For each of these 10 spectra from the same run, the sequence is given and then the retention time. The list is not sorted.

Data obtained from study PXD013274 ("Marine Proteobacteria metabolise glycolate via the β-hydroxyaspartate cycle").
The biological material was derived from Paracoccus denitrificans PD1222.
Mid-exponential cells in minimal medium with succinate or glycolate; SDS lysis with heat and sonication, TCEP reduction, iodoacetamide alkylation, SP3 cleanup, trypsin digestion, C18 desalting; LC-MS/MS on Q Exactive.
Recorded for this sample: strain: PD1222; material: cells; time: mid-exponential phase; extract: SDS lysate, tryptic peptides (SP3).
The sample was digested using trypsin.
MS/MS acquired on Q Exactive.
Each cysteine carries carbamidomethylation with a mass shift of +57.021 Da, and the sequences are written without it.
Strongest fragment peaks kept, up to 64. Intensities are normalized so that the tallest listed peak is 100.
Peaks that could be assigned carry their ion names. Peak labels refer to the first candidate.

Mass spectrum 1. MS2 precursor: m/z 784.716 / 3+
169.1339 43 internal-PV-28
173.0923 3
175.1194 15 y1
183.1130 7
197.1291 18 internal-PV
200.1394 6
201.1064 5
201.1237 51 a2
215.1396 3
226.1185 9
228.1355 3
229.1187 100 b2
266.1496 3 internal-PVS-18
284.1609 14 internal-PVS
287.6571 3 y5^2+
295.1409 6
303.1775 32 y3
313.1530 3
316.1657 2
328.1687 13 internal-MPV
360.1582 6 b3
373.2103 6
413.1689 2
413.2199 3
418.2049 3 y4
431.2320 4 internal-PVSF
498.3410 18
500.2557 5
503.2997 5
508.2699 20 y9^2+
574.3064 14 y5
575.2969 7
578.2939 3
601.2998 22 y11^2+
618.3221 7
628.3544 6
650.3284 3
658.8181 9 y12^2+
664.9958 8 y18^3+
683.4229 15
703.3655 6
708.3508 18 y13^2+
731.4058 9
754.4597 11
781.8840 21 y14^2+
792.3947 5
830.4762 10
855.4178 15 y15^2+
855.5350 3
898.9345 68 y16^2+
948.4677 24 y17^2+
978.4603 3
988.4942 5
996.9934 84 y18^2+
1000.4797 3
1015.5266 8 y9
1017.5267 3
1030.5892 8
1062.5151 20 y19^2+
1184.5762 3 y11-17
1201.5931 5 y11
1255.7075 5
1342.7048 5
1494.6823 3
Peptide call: VEMPVSFFVDADLVNDRDAGR 99%
Probable second peptide in the scan: STWPDEAPGGVPQSLVLDISGAR/3 at m/z 784.73, with y6 618.32, y7 731.41, y8 830.48, y10 1030.59, y12 1255.71
RT (min): 109.0

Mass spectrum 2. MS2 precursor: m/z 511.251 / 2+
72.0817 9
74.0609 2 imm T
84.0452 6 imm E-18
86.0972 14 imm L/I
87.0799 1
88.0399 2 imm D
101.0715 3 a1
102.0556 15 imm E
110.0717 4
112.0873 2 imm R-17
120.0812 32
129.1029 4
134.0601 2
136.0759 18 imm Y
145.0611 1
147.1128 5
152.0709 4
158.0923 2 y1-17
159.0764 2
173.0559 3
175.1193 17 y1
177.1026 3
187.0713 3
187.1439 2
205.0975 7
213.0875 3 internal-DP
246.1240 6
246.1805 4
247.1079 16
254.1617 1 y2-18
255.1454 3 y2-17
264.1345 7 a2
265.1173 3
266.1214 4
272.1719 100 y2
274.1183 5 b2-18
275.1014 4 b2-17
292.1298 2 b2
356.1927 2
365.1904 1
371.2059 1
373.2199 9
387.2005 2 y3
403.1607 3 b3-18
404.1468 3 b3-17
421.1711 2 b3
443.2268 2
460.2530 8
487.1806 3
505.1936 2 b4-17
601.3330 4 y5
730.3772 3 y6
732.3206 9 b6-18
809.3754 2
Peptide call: QYETIDPR 99%
RT (min): 23.6

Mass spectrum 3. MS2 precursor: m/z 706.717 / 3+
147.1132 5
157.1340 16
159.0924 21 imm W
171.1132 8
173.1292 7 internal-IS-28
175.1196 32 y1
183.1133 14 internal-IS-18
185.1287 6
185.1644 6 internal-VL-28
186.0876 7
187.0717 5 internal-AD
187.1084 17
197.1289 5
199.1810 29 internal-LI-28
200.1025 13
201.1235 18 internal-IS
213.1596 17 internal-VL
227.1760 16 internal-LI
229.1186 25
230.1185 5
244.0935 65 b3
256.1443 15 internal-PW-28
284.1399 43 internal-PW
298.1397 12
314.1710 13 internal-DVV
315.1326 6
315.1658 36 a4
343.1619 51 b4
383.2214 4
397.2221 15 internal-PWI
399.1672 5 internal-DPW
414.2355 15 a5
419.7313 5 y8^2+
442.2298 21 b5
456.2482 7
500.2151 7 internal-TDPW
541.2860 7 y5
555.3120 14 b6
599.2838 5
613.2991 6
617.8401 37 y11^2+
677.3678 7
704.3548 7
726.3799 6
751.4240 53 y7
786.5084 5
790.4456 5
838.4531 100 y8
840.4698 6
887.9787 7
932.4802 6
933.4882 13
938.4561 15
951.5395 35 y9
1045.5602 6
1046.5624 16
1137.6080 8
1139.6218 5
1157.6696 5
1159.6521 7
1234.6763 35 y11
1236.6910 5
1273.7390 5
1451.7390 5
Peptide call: GADVVLITDPWISPISAHAR 99%
RT (min): 101.9

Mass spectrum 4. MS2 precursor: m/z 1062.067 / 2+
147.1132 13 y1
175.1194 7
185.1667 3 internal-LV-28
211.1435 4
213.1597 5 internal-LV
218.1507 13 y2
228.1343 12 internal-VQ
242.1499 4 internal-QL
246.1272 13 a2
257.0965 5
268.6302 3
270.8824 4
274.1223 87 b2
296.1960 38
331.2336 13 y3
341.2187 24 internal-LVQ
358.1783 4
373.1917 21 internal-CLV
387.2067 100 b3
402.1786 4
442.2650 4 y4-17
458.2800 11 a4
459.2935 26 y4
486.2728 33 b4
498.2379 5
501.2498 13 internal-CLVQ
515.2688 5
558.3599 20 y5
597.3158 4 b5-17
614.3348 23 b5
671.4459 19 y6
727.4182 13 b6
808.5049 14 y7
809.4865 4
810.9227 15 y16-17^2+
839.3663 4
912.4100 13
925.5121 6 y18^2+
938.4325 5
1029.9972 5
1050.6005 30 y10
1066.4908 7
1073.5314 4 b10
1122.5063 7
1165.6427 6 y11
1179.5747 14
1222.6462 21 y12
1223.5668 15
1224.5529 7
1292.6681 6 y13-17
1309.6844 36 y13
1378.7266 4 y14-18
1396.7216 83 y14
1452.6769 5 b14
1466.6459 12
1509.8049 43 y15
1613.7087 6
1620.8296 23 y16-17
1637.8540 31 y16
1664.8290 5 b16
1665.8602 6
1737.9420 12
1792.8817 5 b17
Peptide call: LCLVQLSSGDGNAHLVQIAK 99%
RT (min): 78.2

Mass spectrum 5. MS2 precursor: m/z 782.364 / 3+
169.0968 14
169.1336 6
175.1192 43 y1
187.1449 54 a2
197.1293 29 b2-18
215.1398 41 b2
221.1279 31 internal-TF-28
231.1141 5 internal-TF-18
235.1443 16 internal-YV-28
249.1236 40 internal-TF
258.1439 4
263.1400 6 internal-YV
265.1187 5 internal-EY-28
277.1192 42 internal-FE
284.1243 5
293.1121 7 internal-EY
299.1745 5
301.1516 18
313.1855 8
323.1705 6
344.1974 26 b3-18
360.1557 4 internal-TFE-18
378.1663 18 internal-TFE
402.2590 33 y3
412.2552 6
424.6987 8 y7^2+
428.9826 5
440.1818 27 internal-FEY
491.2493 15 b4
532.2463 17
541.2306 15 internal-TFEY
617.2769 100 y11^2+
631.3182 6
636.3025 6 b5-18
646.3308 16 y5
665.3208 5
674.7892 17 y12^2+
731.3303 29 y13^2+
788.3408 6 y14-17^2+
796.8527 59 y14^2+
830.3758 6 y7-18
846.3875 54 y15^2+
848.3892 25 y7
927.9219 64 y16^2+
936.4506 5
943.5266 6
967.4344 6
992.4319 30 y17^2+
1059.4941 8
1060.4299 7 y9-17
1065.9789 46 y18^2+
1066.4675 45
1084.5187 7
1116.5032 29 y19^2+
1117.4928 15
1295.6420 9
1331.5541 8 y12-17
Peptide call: ITFEYVMLDGVNDSDEDARR 99%
RT (min): 87.5

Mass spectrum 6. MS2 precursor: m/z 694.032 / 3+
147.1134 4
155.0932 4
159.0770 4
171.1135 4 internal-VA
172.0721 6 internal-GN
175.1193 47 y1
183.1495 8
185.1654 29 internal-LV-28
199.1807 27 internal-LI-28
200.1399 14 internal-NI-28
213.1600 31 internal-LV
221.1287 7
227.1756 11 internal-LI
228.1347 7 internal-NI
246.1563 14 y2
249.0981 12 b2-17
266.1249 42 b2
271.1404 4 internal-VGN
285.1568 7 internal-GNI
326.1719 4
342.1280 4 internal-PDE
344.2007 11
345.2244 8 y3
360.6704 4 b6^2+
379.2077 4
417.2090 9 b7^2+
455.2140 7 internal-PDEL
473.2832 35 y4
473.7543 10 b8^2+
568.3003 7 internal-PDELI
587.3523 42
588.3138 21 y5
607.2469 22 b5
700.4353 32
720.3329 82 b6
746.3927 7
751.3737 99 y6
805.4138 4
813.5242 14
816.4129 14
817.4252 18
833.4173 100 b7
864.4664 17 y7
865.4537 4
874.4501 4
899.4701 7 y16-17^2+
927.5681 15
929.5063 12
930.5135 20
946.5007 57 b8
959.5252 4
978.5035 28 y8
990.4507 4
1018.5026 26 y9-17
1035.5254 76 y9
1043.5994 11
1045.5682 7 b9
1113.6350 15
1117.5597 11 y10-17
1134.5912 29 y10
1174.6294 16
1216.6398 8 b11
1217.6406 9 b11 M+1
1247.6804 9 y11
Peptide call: HQPDELILVGNIYDQVAR 99%
RT (min): 97.8

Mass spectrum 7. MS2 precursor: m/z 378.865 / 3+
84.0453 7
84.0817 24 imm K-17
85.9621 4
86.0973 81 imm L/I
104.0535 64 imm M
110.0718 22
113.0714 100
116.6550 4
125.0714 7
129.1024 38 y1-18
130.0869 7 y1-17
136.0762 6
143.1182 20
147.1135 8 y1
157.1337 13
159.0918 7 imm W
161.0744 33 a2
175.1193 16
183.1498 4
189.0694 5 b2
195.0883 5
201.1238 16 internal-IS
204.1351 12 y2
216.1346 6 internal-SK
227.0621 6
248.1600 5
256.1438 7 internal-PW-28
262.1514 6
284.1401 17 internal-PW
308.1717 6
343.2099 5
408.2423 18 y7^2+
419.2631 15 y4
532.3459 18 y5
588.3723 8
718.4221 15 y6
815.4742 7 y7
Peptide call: GMMPWISKGK 99%
RT (min): 51.3

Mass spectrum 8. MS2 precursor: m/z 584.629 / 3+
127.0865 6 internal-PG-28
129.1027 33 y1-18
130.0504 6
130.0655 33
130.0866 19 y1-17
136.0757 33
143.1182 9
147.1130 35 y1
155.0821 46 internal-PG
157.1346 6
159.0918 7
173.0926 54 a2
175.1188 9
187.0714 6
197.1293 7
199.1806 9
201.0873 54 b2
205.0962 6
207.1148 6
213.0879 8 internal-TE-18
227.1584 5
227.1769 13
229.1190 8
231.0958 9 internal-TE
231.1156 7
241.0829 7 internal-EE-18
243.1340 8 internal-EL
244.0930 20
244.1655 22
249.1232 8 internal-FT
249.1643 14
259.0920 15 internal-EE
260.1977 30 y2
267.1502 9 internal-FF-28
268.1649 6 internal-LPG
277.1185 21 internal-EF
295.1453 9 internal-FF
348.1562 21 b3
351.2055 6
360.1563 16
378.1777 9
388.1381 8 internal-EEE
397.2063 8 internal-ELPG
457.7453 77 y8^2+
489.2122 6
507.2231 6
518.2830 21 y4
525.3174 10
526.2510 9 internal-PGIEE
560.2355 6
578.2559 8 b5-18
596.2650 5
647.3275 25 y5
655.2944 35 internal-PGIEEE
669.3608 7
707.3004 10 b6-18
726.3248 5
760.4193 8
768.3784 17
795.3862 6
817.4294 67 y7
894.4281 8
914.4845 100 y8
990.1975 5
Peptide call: AEFFTELPGIEEEIK 99%
RT (min): 106.1

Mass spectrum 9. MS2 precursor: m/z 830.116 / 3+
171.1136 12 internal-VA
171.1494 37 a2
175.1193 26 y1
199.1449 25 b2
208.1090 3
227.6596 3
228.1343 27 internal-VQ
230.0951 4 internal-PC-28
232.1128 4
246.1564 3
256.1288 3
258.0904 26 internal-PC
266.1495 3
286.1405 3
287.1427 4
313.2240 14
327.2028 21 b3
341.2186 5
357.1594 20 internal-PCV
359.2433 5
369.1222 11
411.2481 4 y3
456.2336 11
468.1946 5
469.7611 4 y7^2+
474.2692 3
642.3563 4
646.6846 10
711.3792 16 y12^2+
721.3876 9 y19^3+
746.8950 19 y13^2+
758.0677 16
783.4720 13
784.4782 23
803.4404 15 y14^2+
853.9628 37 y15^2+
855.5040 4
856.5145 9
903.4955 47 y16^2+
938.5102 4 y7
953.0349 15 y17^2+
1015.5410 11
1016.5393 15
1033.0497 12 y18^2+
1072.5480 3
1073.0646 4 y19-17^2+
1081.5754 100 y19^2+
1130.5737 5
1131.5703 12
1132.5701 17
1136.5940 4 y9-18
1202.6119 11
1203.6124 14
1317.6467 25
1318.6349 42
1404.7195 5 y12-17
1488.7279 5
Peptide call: VVQPCVVTLAPVATDLREEVHR 99%
RT (min): 83.1

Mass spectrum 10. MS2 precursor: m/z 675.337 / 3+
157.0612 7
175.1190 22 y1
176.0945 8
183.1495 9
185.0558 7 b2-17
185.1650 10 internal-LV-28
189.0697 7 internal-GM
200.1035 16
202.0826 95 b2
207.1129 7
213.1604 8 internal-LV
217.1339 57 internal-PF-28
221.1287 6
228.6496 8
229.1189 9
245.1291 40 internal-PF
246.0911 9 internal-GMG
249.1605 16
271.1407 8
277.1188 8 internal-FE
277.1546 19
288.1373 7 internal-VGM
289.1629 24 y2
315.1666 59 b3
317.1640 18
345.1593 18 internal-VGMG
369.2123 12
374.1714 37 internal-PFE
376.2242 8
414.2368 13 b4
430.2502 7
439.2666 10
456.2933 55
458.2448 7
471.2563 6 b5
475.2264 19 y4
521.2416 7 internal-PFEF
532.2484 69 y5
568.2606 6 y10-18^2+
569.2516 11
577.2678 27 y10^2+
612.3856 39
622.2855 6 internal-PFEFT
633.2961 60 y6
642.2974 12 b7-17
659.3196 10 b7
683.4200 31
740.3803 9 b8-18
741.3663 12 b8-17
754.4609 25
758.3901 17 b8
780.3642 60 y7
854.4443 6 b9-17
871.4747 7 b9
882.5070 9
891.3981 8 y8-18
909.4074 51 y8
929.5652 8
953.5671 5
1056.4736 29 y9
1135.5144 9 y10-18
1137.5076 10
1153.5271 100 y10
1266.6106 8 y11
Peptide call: SNLVGMGVIPFEFTGGENR 99%
Probable second peptide in the scan: YLVACSEENAAQLVEAAQAAGVPLAR/4 at m/z 676.10, with b2 277.15, b3 376.22, y4 456.29, y6 612.39, y7 683.42, y8 754.46
RT (min): 112.5